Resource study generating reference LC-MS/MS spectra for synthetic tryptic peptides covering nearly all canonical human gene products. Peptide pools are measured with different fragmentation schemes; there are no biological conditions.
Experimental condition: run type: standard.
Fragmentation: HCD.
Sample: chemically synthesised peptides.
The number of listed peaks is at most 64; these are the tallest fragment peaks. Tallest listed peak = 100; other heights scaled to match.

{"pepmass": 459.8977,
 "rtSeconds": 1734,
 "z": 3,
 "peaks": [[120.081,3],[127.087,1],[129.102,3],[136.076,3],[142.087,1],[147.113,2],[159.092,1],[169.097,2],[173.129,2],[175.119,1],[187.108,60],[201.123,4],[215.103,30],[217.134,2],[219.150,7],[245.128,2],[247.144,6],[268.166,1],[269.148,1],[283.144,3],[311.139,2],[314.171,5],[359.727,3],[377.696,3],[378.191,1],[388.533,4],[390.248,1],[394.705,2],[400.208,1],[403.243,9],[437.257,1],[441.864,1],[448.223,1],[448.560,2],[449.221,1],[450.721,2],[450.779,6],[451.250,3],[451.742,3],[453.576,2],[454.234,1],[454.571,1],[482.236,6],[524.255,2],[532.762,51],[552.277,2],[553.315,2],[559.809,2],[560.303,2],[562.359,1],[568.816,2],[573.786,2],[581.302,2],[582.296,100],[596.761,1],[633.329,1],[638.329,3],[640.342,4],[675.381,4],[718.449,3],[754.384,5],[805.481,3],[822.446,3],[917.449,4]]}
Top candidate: DVVFYNSYSKR
Confidence in the match: near certain, 99%
Modifications: none; Molecular formula: C63H92N16O19; Calculated mass: 1376.6725 Da; Intensity explained: 75%; Observed mass: 1376.671 Da
Identified fragments: 120.08 [Imm-F]; 136.08 [Imm-Y]; 175.12 [y1]; 187.11 [a2]; 215.10 [b2]; 219.15 [int. VF-CO]; 247.14 [int. VF]; 283.14 [int. FY-CO]; 311.14 [int. FY]; 314.17 [b3]; 377.70 [y6++]; 388.53 [y9+++]; 390.25 [y3]; 524.26 [int. VFYN]; 532.76 [y8++]; 553.32 [y4]; 573.79 [y9-NH3++]; 582.30 [y9++]; 640.34 [y5]; 754.38 [y6]; 917.45 [y7]